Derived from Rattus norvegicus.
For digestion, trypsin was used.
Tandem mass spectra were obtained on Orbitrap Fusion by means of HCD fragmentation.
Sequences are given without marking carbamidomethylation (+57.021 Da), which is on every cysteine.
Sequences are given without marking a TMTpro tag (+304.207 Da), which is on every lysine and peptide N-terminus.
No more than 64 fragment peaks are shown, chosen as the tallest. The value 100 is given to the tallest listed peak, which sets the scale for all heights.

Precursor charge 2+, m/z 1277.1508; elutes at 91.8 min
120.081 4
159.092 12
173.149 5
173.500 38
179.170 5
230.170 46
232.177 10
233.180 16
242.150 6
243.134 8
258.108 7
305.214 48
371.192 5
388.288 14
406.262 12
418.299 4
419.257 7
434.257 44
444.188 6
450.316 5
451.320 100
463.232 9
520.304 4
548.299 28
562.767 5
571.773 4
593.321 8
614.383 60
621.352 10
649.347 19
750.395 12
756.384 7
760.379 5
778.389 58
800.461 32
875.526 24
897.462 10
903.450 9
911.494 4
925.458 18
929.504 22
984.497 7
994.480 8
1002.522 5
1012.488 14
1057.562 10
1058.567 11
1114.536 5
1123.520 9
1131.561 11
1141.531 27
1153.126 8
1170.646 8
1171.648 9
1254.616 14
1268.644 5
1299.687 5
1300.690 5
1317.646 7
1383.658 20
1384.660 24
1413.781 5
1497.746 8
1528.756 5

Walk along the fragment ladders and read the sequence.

The precursor, m/z 1277.1508 with charge state 2+, has neutral mass 2552.287 Da.

y ladder as read from the C-terminus, with water plus a proton (19.018) as the base:
y1 451.320: +432.302 = K(+304.21)
y2 614.383: +163.063 = Y
y3 800.461: +186.078 = W
y4 929.504: +129.043 = E
y5 1057.562: +128.058 = Q
y6 1170.646: +113.084 = L/I
y7 1299.687: +129.041 = E
Beyond the last y ion, up to the whole peptide (MH+): 1253.61 = a gap (residues unknown)

From the N-terminus, the b series, with one proton (1.007) as its origin:
b1 434.257: +433.250 = E with the terminal +304.21
b2 548.299: +114.042 = N
b3 649.347: +101.048 = T
b4 778.389: +129.042 = E
b5 925.458: +147.069 = F
b6 1012.488: +87.030 = S
b7 1141.531: +129.043 = E
b8 1254.616: +113.085 = L/I
b9 1383.658: +129.042 = E

This spectrum was matched to ENTEFSELELQEWYK, which has a computed mass of 2552.293 Da. The steps do not tell L from I, so the letters chosen there are not shown by the ladders.

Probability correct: 99%
What each peak is: 451.320 [y1]; 614.383 [y2]; 778.389 [b4]; 305.214 [cleaved tag]; 434.257 [b1]; 800.461 [y3]; 548.299 [b2]; 1141.531 [b7]; 1384.660 [b9 13C]; 929.504 [y4]; 1383.658 [b9]; 649.347 [b3]; 925.458 [b5]; 1012.488 [b6]; 1254.616 [b8]; 406.262 [a1]; 159.092 [imm W]; 750.395 [a4]; 1058.567 [y5 13C]; 621.352 [a3]; 1057.562 [y5]; 897.462 [a5]; 1123.520 [b7-18]; 1171.648 [y6 13C]; 994.480 [b6-18]; 1170.646 [y6]; 243.134 [int. EL]; 984.497 [a6]; 258.108 [int. QE]; 444.188 [int. QEW]; 242.150 [int. LQ]; 1268.644 [prec-17(2+)]; 371.192 [int. ELQ]; 760.379 [b4-18]; 1300.690 [y7 13C]; 1299.687 [y7]; 520.304 [a2]; 911.494 [y4-18]; 120.081 [imm F]